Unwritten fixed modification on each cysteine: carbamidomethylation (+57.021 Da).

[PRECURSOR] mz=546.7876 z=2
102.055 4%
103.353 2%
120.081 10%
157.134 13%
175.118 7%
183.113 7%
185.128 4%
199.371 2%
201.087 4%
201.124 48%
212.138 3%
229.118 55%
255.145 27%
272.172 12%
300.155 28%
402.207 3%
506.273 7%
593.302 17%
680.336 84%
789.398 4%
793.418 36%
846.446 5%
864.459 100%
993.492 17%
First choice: VEALSSSFPR (99%)
Modified residues: none | Formula: C48H77N13O16 | Calculated mass: 1091.5611 Da | Error: -0.4 ppm | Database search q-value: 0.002 | Protein: Uncharacterized protein (ACA1_149440, L8HEE2) | Position in protein: 98-107 | Protein's organism: Acanthamoeba castellanii | Neutral mass: 1091.561 Da
Assignments: y8 864.459 | y6 680.336 | b2 229.118 | a2 201.124 | y7 793.418 | b3 300.155 | y2-NH3 255.145 | y5 593.302 | y9 993.492 | internal AL-CO 157.134 | y2 272.172 | Imm-F 120.081 | y1 175.118 | y4 506.273 | y8-H2O 846.446 | internal AL 185.128 | Imm-E 102.055 | internal EA 201.087 | y3-NH3 402.207

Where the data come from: Sample species: Acanthamoeba castellanii str. Neff. Experimental condition: strain: Neff; material: purified mature cyst walls. The proteins underwent trypsin digestion.